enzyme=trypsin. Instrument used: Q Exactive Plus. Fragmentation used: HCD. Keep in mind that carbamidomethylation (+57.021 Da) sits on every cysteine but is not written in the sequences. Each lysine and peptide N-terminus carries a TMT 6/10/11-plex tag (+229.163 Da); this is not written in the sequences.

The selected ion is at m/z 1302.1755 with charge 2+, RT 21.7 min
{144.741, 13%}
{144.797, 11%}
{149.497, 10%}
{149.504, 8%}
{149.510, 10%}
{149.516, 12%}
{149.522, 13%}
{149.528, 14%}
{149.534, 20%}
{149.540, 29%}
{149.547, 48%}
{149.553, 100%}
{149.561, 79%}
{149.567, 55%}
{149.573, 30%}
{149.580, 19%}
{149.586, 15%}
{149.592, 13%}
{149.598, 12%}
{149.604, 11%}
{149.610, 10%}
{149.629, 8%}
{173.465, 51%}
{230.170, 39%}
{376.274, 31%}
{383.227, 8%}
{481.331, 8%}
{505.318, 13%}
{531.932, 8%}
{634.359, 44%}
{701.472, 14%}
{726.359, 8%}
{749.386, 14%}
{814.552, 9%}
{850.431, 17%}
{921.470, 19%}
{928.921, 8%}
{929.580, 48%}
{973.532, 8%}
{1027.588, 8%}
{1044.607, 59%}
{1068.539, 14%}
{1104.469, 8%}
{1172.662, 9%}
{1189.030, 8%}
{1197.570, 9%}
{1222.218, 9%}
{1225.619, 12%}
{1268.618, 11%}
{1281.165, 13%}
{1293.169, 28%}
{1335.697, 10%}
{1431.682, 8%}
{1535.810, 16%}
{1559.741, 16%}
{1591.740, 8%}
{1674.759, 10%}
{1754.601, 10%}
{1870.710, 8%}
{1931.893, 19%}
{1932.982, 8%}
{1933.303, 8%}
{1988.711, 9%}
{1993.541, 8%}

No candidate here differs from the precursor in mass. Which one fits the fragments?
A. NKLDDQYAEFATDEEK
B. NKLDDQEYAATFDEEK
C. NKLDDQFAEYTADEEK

Answer: A (NKLDDQYAEFATDEEK). The number of matched b and y ions is 18 for A, 14 for B and 13 for C.

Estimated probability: 0.99
Fragment assignments:
230.170: intact tag
376.274: y1
505.318: y2
634.359: y3
701.472: b2
749.386: y4
814.552: b3
850.431: y5
921.470: y6
929.580: b4
1027.588: b5-NH3
1044.607: b5
1068.539: y7
1172.662: b6
1197.570: y8
1268.618: y9
1293.169: parent-H2O^2
1431.682: y10
1535.810: b9
1559.741: y11
1674.759: y12